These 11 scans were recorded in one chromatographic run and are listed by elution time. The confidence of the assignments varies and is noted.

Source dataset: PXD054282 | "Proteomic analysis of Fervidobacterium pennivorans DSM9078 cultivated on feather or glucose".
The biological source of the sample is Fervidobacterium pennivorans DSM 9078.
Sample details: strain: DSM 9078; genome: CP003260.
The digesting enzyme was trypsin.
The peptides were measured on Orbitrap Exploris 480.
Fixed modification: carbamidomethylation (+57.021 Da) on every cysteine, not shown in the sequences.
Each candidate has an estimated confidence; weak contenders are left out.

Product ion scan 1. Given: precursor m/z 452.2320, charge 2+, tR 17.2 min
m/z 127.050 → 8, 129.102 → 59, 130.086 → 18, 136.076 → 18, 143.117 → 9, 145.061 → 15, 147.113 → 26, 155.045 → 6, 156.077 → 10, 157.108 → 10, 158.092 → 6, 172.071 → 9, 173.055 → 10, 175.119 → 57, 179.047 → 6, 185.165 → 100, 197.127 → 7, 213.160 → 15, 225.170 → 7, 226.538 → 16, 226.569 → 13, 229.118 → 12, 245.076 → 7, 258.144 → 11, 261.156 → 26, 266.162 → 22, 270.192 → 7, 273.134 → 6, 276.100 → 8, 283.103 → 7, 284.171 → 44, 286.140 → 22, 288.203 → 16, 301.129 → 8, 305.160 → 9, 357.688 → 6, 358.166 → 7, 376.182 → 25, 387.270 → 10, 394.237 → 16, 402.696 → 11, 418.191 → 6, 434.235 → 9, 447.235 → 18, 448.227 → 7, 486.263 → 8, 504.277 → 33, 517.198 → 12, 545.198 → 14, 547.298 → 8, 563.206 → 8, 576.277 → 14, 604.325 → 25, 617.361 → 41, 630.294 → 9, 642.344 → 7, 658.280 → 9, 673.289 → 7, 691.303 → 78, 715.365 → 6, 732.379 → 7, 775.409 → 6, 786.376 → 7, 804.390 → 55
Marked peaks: 185.165 -> a2 | 691.303 -> y5 | 129.102 -> y1-H2O | 804.390 -> y6 | 284.171 -> y2 | 147.113 -> y1 | 266.162 -> y2-H2O | 447.235 -> y3 | 130.086 -> y1-NH3 | 136.076 -> Y immonium | 213.160 -> b2 | 576.277 -> y4 | 545.198 -> internal-DEYH | 402.696 -> y6++ | 673.289 -> y5-H2O | 786.376 -> y6-H2O
Proposed sequence: VLDEYHK (prob. 0.98)
Modified residues: none | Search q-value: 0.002 | Species: Fervidobacterium pennivorans

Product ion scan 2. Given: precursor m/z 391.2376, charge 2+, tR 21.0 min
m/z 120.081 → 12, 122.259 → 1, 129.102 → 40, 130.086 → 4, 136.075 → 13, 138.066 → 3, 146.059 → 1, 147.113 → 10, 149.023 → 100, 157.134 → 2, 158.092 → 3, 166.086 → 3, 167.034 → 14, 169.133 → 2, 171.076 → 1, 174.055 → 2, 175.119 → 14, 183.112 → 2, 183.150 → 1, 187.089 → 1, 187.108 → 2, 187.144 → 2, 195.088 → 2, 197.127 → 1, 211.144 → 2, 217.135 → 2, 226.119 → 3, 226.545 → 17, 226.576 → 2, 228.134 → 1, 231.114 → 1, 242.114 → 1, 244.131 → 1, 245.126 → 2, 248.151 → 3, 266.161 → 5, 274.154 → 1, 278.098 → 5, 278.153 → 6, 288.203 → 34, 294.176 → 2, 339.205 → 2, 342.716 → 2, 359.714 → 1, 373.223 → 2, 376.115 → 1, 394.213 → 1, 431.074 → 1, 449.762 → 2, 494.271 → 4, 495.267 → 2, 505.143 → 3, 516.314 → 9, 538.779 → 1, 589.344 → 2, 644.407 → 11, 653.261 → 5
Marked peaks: none
Proposed sequence: unassigned

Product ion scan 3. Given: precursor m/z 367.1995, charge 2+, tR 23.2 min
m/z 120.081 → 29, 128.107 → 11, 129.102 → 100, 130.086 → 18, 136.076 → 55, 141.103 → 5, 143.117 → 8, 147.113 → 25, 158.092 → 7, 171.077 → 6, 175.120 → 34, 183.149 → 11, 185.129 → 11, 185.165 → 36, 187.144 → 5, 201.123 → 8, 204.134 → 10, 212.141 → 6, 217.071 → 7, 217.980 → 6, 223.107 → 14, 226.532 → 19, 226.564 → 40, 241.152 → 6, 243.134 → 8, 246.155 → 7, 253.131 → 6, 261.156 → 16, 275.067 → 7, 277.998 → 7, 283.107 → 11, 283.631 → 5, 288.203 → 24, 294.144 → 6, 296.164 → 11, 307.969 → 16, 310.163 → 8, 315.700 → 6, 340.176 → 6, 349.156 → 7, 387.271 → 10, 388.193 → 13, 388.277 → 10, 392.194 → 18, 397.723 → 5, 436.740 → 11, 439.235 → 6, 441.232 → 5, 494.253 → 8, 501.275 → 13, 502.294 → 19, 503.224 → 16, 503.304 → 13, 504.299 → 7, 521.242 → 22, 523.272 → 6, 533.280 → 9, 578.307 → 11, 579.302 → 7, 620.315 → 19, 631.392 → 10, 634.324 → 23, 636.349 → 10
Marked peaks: 129.102 -> y1-H2O | 147.113 -> y1 | 130.086 -> y1-NH3 | 261.156 -> y3 | 204.134 -> y2 | 243.134 -> b2
Proposed sequence: LEMVGGK (prob. 0.70)

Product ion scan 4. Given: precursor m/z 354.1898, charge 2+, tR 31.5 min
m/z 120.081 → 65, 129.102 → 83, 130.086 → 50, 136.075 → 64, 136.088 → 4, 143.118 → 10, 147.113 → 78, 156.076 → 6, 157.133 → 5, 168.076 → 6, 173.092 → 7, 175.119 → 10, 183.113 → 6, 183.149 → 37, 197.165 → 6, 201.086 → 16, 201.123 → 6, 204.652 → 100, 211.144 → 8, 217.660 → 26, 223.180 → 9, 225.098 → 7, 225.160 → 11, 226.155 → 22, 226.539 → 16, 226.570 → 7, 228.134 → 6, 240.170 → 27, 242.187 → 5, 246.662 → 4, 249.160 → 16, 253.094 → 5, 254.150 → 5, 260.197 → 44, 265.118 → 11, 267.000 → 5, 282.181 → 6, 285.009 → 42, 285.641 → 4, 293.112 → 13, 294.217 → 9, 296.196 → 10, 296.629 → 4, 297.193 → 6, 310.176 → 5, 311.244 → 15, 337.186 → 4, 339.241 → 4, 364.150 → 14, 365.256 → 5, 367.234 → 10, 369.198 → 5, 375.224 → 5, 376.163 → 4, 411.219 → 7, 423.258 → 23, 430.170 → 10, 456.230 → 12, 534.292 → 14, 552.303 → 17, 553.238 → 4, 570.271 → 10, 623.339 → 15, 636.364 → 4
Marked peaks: none
Proposed sequence: not identified

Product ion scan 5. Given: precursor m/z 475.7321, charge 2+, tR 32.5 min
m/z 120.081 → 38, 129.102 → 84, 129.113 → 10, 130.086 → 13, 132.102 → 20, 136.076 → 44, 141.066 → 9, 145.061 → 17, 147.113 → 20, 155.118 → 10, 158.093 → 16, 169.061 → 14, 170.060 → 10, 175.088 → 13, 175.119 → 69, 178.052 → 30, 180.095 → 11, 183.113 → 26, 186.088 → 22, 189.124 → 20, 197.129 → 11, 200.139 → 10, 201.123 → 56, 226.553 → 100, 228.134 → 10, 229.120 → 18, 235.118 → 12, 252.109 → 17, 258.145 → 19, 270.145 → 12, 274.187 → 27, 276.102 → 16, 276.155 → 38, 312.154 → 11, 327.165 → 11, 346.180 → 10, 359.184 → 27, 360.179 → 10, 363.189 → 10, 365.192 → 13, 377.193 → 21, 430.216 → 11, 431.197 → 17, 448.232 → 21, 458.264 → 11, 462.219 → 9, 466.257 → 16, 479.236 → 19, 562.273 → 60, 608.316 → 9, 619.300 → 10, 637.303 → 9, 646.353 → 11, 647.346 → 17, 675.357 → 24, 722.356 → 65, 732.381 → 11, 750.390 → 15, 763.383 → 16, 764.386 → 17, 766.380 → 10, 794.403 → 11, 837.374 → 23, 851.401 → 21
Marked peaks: none
Proposed sequence: unidentified

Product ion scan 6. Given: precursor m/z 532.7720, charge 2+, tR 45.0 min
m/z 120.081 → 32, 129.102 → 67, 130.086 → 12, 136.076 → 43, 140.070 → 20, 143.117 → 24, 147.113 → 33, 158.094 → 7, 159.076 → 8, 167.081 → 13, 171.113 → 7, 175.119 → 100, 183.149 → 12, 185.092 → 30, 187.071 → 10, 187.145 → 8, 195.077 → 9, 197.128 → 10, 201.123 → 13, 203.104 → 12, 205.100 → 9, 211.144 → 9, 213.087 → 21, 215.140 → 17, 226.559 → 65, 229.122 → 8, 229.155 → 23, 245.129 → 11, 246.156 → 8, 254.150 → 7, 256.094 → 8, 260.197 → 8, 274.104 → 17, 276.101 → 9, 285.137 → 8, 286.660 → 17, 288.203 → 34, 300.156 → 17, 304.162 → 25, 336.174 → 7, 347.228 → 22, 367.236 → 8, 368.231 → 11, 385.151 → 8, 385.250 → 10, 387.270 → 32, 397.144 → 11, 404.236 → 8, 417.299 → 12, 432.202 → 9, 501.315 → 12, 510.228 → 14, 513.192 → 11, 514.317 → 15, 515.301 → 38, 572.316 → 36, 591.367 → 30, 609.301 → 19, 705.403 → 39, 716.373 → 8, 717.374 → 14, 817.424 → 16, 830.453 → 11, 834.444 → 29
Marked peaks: 175.119 -> y1 | 705.403 -> y6 | 288.203 -> y2 | 120.081 -> F immonium | 387.270 -> y3 | 591.367 -> y5 | 834.444 -> y7 | 213.087 -> b2-H2O | 817.424 -> y7-NH3 | 203.104 -> a2 | 513.192 -> b5-H2O | 158.094 -> y1-NH3
Proposed sequence: ETENGFVLR (prob. 0.95)
Modified residues: none | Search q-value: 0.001 | Species: Fervidobacterium pennivorans

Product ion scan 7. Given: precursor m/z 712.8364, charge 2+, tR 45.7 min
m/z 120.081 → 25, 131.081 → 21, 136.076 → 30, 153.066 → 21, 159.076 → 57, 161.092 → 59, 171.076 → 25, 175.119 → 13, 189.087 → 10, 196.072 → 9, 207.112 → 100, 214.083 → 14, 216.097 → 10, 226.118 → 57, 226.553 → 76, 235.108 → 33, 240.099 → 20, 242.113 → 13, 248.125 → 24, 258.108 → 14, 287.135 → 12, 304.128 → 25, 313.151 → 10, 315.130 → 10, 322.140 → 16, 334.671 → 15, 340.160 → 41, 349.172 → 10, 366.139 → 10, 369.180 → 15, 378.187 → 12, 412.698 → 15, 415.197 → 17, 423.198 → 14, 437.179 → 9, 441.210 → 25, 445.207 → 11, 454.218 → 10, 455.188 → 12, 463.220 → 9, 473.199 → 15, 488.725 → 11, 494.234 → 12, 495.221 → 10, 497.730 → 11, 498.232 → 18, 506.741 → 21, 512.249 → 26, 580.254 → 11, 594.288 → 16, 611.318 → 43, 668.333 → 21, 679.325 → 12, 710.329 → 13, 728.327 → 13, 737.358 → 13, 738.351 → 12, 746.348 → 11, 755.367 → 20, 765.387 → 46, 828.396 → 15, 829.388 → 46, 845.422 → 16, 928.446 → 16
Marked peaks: none
Proposed sequence: not identified

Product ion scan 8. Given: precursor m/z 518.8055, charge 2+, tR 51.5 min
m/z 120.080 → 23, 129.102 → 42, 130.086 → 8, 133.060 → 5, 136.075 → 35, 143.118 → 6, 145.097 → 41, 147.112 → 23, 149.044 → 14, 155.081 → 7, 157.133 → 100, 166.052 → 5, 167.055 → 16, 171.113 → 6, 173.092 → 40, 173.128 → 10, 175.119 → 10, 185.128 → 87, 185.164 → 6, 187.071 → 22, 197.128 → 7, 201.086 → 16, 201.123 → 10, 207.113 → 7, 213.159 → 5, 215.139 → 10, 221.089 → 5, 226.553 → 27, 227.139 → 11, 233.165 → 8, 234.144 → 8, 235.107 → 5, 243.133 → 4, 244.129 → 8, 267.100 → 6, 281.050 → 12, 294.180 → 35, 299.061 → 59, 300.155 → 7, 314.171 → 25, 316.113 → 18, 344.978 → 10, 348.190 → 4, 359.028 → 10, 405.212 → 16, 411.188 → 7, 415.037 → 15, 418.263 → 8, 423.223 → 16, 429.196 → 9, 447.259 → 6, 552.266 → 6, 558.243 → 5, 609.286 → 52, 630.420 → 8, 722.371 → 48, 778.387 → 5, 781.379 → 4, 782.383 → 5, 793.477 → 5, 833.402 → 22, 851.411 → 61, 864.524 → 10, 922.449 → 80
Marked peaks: 129.102 -> y1-H2O | 145.097 -> a2 | 173.092 -> b2 | 136.075 -> Y immonium | 147.112 -> y1 | 864.524 -> y7 | 244.129 -> b3 | 130.086 -> y1-NH3 | 630.420 -> y5 | 155.081 -> b2-H2O | 793.477 -> y6
Proposed sequence: TAAYKIIEK (prob. 0.45)

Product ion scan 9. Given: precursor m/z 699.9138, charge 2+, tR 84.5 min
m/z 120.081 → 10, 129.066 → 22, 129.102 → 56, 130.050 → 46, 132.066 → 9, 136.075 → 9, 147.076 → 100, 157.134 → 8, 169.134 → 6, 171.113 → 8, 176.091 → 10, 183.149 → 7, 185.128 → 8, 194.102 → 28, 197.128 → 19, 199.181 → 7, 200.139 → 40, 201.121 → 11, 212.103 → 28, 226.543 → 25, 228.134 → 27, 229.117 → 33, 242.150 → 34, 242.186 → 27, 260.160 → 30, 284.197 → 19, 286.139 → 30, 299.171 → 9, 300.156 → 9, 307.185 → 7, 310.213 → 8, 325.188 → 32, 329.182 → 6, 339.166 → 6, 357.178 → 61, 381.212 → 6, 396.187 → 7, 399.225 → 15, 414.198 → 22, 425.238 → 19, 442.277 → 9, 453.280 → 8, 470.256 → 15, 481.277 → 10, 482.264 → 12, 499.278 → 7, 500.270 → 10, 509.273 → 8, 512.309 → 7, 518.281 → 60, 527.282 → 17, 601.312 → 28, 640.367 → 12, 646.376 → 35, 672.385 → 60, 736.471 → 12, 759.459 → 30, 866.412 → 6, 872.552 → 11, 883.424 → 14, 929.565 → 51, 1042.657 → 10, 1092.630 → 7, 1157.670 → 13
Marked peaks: none
Proposed sequence: no confident match

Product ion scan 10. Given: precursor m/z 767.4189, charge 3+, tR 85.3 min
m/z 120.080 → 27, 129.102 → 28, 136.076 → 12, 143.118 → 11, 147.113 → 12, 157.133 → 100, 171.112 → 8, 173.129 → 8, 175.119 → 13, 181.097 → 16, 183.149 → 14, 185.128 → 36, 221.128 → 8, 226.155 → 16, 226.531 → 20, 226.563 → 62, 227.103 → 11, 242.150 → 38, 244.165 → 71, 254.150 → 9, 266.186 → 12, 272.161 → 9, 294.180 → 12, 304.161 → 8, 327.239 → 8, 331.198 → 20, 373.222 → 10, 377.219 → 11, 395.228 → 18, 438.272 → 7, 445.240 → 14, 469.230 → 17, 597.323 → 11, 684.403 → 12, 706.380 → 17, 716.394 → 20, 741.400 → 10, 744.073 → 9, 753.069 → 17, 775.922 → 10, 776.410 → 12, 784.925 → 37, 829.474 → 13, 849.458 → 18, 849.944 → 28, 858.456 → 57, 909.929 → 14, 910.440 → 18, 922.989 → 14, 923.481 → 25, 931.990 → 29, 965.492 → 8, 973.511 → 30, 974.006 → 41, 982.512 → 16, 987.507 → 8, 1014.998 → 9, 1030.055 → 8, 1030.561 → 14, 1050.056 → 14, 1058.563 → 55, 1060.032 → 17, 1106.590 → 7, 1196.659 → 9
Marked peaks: none
Proposed sequence: no reliable match

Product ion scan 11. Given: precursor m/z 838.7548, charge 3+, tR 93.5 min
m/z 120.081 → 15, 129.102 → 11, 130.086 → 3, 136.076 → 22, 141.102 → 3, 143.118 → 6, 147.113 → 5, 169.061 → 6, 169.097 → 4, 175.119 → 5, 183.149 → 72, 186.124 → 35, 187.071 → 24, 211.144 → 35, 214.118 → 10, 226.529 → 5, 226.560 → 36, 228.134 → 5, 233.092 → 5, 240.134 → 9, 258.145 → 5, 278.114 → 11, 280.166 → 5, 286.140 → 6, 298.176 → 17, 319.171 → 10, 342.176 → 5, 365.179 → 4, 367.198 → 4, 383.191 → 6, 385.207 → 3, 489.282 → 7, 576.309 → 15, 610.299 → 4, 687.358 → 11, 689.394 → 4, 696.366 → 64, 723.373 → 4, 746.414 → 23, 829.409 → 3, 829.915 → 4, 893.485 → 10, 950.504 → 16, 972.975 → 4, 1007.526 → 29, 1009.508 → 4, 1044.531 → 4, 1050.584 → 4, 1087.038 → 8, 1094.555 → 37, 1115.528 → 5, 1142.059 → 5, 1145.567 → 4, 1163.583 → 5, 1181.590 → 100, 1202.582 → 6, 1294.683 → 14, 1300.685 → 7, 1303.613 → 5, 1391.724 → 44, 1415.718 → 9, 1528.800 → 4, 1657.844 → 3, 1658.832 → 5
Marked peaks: none
Proposed sequence: unknown